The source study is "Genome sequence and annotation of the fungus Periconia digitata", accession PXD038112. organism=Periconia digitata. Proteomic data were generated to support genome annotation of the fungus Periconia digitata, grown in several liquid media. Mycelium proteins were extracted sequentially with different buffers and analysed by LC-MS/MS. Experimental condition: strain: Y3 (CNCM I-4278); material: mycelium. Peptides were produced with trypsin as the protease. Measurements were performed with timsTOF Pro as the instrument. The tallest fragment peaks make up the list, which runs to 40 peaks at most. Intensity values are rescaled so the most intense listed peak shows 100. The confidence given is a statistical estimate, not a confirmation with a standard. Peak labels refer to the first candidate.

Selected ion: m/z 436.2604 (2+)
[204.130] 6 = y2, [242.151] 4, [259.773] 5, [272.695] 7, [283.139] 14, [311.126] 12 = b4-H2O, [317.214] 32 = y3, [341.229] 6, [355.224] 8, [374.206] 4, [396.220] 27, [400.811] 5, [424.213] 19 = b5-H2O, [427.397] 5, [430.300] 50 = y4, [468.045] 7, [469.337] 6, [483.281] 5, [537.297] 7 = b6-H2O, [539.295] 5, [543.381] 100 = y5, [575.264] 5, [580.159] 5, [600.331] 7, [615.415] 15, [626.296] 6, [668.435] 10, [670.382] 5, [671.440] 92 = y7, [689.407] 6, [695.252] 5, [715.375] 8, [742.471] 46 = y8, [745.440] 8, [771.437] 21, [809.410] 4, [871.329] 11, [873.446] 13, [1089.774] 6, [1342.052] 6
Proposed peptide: EAGAIILGK
Reliability: 0.99
Modified residues: none
Monoisotopic mass: 870.5175 Da
Mass error: -12.9 ppm
Bonds covered: 6 of 8
Taxon: Periconia digitata
Measured neutral mass: 870.506 Da
Stretches of unproven order: G3-A4, G8-K9